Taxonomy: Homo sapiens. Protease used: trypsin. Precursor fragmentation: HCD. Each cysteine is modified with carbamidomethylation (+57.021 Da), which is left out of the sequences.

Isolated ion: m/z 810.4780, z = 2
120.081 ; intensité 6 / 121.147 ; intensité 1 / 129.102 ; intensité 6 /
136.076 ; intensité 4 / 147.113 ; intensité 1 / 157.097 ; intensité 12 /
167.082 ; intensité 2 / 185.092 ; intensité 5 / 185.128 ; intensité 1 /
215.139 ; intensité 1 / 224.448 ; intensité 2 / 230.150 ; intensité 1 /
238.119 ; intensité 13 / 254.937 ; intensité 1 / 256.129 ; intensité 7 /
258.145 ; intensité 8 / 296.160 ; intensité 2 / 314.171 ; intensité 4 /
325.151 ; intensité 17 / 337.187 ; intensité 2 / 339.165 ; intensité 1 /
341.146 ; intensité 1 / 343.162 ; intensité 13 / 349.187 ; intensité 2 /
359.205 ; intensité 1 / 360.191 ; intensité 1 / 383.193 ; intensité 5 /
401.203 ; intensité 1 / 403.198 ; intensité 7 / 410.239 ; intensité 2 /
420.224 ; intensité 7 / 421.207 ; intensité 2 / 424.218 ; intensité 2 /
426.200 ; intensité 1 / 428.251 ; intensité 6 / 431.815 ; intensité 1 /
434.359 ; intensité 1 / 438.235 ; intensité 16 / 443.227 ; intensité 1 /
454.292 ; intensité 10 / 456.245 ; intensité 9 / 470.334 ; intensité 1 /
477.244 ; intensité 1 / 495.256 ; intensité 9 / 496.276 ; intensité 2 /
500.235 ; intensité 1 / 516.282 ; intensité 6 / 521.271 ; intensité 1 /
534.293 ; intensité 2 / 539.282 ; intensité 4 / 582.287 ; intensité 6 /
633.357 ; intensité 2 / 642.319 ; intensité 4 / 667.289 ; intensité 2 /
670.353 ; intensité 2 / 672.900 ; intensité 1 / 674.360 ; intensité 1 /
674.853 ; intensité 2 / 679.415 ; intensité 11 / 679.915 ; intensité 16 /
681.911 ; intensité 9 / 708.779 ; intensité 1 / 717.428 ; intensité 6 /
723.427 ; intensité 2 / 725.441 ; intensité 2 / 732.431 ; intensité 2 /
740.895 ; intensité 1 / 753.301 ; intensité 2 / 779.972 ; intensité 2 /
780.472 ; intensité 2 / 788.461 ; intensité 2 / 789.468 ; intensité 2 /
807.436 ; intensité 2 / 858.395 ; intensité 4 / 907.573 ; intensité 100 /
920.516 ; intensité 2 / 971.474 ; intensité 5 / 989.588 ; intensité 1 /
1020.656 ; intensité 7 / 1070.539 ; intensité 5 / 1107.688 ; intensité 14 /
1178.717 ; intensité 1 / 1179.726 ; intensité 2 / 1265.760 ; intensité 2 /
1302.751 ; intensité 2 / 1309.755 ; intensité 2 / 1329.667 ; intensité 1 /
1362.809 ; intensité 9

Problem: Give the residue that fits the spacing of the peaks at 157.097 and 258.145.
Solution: A difference of 101.048 is observed; it matches threonine (T), residue mass 101.048.

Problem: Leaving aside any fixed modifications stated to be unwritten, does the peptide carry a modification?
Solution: Yes. To report: carbamylation on the N-terminus.

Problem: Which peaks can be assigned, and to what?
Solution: 129.10 = a1 | 157.10 = b1 | 167.08 = internal-PS-H2O | 185.09 = internal-PS | 230.15 = a2 | 238.12 = internal-PSA-H2O | 256.13 = internal-PSA | 258.15 = b2 | 337.19 = b3-H2O | 343.16 = internal-PSAS | 410.24 = internal-PAQL | 424.22 = b4-H2O | 454.29 = y8++ | 456.25 = internal-PSASL | 495.26 = b5-H2O | 582.29 = b6-H2O | 672.90 = y13-H2O++ | 681.91 = y13++ | 723.43 = y14-H2O++ | 732.43 = y14++ | 907.57 = y8 | 1020.66 = y9 | 1107.69 = y10 | 1178.72 = y11 | 1265.76 = y12 | 1362.81 = y13

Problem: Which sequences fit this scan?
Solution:
1. (carb)-LTPSASLPPAQLLLR, 99%